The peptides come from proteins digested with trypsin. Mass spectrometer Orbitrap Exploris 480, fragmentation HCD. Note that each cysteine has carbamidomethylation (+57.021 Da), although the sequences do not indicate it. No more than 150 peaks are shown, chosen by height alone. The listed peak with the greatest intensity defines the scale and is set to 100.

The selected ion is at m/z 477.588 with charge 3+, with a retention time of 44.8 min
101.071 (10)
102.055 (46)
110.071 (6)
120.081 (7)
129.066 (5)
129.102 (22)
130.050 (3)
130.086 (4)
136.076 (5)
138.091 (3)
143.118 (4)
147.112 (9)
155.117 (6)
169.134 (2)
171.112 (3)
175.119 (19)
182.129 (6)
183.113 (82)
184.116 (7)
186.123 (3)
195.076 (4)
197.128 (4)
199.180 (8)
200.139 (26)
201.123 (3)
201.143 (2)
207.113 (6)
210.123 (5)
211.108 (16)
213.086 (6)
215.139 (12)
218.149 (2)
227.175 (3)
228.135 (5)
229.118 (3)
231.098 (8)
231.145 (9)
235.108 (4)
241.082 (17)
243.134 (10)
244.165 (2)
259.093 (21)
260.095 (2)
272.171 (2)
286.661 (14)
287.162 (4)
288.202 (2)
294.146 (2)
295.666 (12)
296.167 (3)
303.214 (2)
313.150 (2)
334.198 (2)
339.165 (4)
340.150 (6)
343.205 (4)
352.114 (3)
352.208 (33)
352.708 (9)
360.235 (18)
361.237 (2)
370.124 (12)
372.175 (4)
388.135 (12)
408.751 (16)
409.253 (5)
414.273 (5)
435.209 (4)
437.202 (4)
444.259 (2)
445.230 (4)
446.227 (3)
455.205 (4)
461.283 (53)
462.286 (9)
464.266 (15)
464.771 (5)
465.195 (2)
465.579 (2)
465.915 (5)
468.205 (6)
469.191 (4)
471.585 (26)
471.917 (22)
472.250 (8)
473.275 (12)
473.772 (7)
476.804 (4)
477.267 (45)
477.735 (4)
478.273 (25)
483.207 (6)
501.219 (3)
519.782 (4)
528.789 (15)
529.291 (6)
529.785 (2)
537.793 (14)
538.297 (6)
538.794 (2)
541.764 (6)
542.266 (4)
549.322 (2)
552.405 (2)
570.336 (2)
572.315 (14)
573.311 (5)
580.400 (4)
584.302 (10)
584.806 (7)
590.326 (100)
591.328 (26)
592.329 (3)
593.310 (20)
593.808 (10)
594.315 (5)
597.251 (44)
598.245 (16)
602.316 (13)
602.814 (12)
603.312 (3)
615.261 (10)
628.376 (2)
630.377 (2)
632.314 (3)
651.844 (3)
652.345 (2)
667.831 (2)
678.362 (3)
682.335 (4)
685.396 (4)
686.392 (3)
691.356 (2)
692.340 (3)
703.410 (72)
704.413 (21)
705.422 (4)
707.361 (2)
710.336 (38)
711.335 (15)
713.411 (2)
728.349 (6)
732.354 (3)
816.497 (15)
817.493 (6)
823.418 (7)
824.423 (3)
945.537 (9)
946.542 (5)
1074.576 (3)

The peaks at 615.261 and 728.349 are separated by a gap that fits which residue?
Spacing 113.088 -> leucine or isoleucine (L/I), residue mass 113.084.

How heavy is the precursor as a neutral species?
By the relation M = (m/z − 1.00728) × 3, M is 1429.742 Da.

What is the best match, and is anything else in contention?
{"QVEEEIIETGKR": "firm, 99%"}

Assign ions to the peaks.
- 590.33: y5
- 703.41: y6
- 461.28: y4
- 102.06: imm(E)
- 597.25: b5-H2O
- 710.34: b6-H2O
- 352.21: y6++
- 200.14: a2
- 471.59: p-H2O+++
- 591.33: y5 13C
- 471.92: p-H2O+++ 13C
- 259.09: int. EE
- 704.41: y6 13C
- 593.31: y10-H2O++
- 175.12: y1
- 360.24: y3
- 241.08: int. EE-H2O
- 408.75: y7++
- 211.11: b2-NH3
- 528.79: y9-H2O++
- 816.50: y7
- 464.27: y8-H2O++
- 711.34: b6-H2O 13C
- 572.32: y5-H2O
- 286.66: y5-H2O++
- 537.79: y9++
- 602.32: y10++
- 295.67: y5++
- 370.12: int. EEE-H2O
- 215.14: int. EI-CO
- 473.28: y8++
- 602.81: y10++ 13C
- 388.14: int. EEE
- 615.26: b5
- 243.13: int. EI
- 101.07: a1
- 593.81: y10-H2O++ 13C
- 462.29: y4 13C
- 231.15: y4++
- 352.71: y6++ 13C
- 945.54: y8
- 231.10: int. ET
- 472.25: p-H2O+++ 13C2
- 199.18: int. II-CO
- 823.42: b7-H2O
- 468.21: b4-H2O
- 529.29: y9-H2O++ 13C
- 340.15: b3-NH3
- 728.35: b6
- 213.09: int. ET-H2O
- 817.49: y7 13C
- 538.30: y9++ 13C
- 594.32: y10-H2O++ 13C2
- 228.14: b2
- 409.25: y7++ 13C
- 210.12: b2-H2O
- 464.77: y8-H2O++ 13C
- 946.54: y8 13C
- 469.19: b4-NH3
- 343.21: y3-NH3
- 705.42: y6 13C2
- 287.16: y5-H2O++ 13C
- 685.40: y6-H2O
- 372.18: int. EEI
- 339.17: b3-H2O
- 201.12: int. VE-CO
- 592.33: y5 13C2
- 229.12: int. VE
- 296.17: y5++ 13C
- 227.18: int. II
- 603.31: y10++ 13C2
- 824.42: b7-H2O 13C
- 651.84: y11++
- 501.22: int. EEEI
- 1074.58: y9
- 186.12: int. GK
- 361.24: y3 13C
- 303.21: y2
- 652.35: y11++ 13C
- 444.26: y4-NH3
- 260.10: int. EE 13C
- 201.14: a2 13C
- 538.79: y9++ 13C2

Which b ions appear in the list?
b2, b5 and b6.

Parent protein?
Ribonuclease Y (rny, Q89ZG0, Bacteroides thetaiotaomicron), residues 285 to 296; number of other genes with the same peptide: 2.

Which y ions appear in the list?
y1, y2, y3, y4, y5, y6, y7, y8, y9, y10 and y11.